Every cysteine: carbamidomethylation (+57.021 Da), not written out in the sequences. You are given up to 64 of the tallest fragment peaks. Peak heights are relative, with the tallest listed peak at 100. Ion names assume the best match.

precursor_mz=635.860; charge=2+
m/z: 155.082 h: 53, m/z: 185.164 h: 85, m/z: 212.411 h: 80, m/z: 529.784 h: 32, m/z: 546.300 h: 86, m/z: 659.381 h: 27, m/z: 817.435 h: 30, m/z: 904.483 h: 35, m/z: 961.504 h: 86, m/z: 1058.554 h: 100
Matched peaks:
- 546.300: y5
- 659.381: y6 +I
- 904.483: y9 +SGT
- 961.504: y10 +G
- 1058.554: y11 +P
- 529.784: y11(2+)
- 185.164: a2
- 155.082: internal PG
Likeliest peptide: IVPGSGTITVNGR
Confidence: 60%
Runners-up: LVPGSGTITVNGR (30%)
These differ only by I and L, which have the same mass.
Neutral mass: 1269.705 Da

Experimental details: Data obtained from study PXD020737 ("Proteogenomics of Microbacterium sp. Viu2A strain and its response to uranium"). In terms of species, the sample is from Microbacterium sp. Experimental condition: strain: Viu2A. Digestion: trypsin. Source instrument: Q Exactive HF.